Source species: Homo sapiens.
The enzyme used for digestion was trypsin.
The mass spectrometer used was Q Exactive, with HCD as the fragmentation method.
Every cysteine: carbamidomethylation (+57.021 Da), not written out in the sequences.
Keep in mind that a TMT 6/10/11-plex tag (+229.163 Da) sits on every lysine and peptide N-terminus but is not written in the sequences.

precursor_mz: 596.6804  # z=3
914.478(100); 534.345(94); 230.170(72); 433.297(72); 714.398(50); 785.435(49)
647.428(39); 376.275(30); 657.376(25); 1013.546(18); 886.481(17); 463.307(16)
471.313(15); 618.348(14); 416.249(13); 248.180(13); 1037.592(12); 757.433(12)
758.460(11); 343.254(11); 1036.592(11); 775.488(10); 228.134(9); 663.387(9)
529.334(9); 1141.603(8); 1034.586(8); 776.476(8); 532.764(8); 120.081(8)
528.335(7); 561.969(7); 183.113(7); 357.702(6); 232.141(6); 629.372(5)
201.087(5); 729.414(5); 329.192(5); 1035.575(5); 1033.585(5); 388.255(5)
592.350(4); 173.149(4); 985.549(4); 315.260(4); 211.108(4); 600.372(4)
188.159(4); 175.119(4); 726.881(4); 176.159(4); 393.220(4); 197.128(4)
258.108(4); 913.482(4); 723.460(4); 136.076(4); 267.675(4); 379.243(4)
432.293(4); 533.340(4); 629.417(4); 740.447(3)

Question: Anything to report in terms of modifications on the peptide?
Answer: No, none.

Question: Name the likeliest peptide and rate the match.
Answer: LQGEGAEVQLTGK
Confidence: 0.99
Alternative assignments: none in contention

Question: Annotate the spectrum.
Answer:
- 914.478: b7
- 534.345: y3
- 230.170: intact tag
- 433.297: y2
- 714.398: b5
- 785.435: b6
- 647.428: y4
- 376.275: y1
- 657.376: b4
- 1013.546: b8
- 886.481: a7
- 471.313: b2
- 758.460: y5-NH3
- 343.254: b1
- 775.488: y5
- 228.134: internal VQ
- 1141.603: b9
- 528.335: b3
- 201.087: internal AE
- 985.549: a8
- 315.260: a1
- 258.108: internal EGA
- 267.675: y3++
- 379.243: y5-H2O++
- 629.417: y4-H2O